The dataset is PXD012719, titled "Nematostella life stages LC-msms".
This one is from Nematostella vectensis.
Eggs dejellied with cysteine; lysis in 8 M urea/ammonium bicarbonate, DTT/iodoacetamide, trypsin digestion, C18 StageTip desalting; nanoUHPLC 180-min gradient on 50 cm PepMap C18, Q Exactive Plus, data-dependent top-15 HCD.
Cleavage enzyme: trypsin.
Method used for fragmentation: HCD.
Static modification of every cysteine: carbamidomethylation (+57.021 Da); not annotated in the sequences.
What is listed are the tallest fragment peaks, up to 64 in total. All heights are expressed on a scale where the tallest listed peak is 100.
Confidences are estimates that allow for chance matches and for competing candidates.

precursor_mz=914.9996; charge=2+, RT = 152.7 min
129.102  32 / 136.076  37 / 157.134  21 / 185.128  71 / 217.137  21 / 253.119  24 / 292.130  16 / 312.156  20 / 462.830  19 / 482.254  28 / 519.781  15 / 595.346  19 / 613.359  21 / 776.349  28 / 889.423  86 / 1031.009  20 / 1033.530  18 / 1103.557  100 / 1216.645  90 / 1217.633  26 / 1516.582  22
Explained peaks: 776.349 [y7], 889.423 [y8], 1103.557 [y10], 1216.645 [y11], 185.128 [b2], 613.359 [b6], 129.102 [y1-H2O], 482.254 [b5-H2O], 595.346 [b6-H2O], 157.134 [a2]
Top hit: AIVDTIITIIEENGEAK
Reliability: 90%
Elemental formula: C80H137N19O29
Mass error: +0.9 ppm
Intensity explained: 67%
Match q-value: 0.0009
Protein: Coatomer subunit gamma (NEMVEDRAFT_v1g186367, A7S6Q5)
Taxon: Nematostella vectensis
Observed mass: 1827.985 Da
Residues the ladder does not order: A1-I2, V3-I6, T8-I9, E11-K17